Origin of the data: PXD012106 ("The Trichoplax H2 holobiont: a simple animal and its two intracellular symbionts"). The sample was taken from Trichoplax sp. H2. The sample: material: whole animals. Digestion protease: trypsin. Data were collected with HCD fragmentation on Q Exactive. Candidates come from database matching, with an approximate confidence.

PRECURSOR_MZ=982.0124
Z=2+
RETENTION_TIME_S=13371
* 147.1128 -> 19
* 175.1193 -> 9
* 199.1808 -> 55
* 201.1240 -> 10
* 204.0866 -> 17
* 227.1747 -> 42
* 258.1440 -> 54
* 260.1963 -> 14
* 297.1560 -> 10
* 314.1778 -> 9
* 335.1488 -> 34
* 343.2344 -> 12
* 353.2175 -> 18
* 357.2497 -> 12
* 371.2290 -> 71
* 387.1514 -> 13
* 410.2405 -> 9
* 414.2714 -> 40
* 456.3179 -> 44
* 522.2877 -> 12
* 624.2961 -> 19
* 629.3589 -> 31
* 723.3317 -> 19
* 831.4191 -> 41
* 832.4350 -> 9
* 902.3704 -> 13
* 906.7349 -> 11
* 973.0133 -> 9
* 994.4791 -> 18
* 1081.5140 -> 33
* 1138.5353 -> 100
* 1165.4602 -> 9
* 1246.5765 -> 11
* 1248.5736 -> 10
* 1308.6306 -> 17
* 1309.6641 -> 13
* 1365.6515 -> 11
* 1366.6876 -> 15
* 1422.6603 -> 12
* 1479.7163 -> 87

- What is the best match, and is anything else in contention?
  LLSGIGGGGIGSYSDSQGPLK, 99%

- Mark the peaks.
  1138.5353 y11 | 1479.7163 y16 | 371.2290 b4 | 199.1808 a2 | 258.1440 int. LSG | 227.1747 b2 | 831.4191 y8 | 414.2714 y4 | 1081.5140 y10 | 629.3589 y6 | 147.1128 y1 | 994.4791 y9 | 353.2175 b4-H2O | 1308.6306 y13 | 260.1963 y2 | 343.2344 a4 | 357.2497 y3 | 1365.6515 y14 | 201.1240 int. LS | 973.0133 precursor-H2O++

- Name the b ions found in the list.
  b2 and b4.